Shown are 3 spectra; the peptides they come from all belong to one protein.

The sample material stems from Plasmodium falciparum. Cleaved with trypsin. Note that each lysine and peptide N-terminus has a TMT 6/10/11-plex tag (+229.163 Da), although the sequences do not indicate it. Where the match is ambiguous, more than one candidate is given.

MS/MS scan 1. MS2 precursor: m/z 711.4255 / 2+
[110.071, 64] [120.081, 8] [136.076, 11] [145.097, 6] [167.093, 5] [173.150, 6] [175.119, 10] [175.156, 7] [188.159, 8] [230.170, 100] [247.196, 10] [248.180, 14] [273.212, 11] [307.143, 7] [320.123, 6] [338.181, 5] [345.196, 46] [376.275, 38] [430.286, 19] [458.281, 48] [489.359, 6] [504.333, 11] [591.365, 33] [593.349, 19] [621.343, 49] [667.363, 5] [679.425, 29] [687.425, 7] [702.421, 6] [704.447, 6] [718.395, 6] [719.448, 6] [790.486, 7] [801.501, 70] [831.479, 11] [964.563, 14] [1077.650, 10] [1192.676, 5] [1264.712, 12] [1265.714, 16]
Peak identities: 136.076 (imm Y), 230.170 (whole tag), 345.196 (b(1)), 376.275 (y(1)), 430.286 (a(2)), 458.281 (b(2)), 504.333 (y(2)), 591.365 (y(3)), 593.349 (a(3)), 621.343 (b(3)), 687.425 (y(4)-NH3), 702.421 (precursor-H2O 2+), 704.447 (y(4)), 718.395 (b(4)), 801.501 (y(5)), 831.479 (b(5)), 964.563 (y(6)), 1077.650 (y(7))
Plausible peptides:
- DLYPISQK | 99%

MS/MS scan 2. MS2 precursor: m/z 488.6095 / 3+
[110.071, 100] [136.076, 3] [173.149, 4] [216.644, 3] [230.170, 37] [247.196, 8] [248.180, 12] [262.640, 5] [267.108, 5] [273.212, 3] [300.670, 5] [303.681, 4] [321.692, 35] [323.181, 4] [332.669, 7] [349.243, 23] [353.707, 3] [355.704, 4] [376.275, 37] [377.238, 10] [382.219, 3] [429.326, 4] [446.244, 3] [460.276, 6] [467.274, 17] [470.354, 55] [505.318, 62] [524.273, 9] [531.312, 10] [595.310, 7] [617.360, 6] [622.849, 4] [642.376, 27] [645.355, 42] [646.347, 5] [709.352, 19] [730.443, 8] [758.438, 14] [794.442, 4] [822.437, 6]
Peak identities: 110.071 (imm H), 230.170 (whole tag), 267.108 (internal HE), 321.692 (y(3) 2+), 349.243 (a(1)), 376.275 (y(1)), 377.238 (b(1)), 460.276 (b(2)-CH4SO), 467.274 (precursor-CH4SO 3+), 505.318 (y(2)), 524.273 (b(2)), 531.312 (b(3)-CH4SO), 595.310 (b(3)), 642.376 (y(3)), 645.355 (b(4)-CH4SO), 709.352 (b(4)), 758.438 (b(5)-CH4SO), 794.442 (a(5)), 822.437 (b(5))
Plausible peptides:
- FM(ox)ANIHEK | 99%

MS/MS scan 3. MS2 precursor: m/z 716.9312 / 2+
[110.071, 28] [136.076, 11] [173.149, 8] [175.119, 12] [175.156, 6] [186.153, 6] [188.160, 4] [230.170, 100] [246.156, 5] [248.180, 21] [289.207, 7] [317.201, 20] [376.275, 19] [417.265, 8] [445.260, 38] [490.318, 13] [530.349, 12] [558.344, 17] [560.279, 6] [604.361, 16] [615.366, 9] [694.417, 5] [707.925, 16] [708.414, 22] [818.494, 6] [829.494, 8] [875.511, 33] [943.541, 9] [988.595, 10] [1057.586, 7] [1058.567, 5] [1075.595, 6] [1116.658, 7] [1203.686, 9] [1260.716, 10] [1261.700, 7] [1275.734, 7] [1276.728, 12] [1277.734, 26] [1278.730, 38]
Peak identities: 230.170 (whole tag), 289.207 (a(1)), 317.201 (b(1)), 376.275 (y(1)), 417.265 (a(2)), 445.260 (b(2)), 490.318 (y(2)), 530.349 (a(3)), 558.344 (b(3)), 604.361 (y(3)), 615.366 (b(4)), 707.925 (precursor-H2O 2+), 708.414 (precursor-NH3 2+), 818.494 (y(5)), 829.494 (b(6)), 875.511 (y(6)), 943.541 (b(7)), 988.595 (y(7)), 1057.586 (b(8)), 1116.658 (y(8))
Plausible peptides:
- SQIGTLNNK | 99%

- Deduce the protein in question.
  Uncharacterized protein (PF3D7_1014900, Q8IJP6).